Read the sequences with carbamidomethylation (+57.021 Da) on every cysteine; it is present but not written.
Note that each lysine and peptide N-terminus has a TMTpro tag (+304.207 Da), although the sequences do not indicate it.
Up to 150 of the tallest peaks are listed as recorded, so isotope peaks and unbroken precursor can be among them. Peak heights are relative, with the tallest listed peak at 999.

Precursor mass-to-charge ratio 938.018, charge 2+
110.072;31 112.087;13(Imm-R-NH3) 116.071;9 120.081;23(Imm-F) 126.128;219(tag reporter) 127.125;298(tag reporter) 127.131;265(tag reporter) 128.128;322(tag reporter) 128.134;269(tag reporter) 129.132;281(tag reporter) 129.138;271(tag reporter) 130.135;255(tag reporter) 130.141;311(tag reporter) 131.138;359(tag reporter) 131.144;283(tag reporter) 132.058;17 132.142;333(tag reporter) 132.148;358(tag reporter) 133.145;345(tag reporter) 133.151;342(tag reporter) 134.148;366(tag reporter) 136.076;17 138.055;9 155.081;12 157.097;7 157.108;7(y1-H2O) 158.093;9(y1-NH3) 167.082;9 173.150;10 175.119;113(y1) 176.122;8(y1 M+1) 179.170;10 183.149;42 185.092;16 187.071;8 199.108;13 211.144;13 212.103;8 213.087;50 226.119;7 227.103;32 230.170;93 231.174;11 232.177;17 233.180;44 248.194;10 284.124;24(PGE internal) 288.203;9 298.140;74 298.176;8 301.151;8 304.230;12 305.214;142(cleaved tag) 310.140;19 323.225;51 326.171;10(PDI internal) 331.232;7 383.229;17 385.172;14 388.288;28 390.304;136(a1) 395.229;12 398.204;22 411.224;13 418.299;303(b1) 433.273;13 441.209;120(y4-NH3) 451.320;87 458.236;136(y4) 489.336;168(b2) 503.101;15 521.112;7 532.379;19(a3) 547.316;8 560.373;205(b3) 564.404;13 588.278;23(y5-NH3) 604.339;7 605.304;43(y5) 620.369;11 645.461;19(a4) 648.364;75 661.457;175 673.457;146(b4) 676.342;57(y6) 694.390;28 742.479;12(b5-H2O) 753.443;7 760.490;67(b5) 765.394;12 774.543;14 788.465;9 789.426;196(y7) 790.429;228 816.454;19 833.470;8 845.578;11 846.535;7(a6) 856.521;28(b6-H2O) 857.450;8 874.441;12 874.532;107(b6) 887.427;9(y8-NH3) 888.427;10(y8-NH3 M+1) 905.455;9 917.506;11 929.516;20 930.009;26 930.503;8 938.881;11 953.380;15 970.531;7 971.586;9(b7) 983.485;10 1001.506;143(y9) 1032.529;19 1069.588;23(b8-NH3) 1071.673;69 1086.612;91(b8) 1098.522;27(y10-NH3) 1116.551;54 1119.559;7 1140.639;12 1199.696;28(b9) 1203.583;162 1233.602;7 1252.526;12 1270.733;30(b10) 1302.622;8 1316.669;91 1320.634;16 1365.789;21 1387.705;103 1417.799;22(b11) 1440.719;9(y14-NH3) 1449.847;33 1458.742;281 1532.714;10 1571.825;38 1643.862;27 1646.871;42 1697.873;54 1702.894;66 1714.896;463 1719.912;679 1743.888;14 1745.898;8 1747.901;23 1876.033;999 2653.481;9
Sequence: IAAISNPDIAFPGER
Estimated confidence: very strong
PTMs: only the fixed ones
Protein: Protein unc-45 homolog B (UNC45B, A0A9F2WF69)
Protein positions: 697-711
Stretches of unproven order: P12-E14

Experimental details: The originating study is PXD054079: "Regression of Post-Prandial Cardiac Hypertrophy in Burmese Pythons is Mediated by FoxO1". Sample organism: Python bivittatus. The sample: material: heart ventricle tissue; mixed: pooled feeding timepoints (TMT multiplex). Proteins were digested with trypsin. Instrument used: Q Exactive HF-X. Processing: isotope clusters collapsed and converted to charge 1; other peaks left as measured.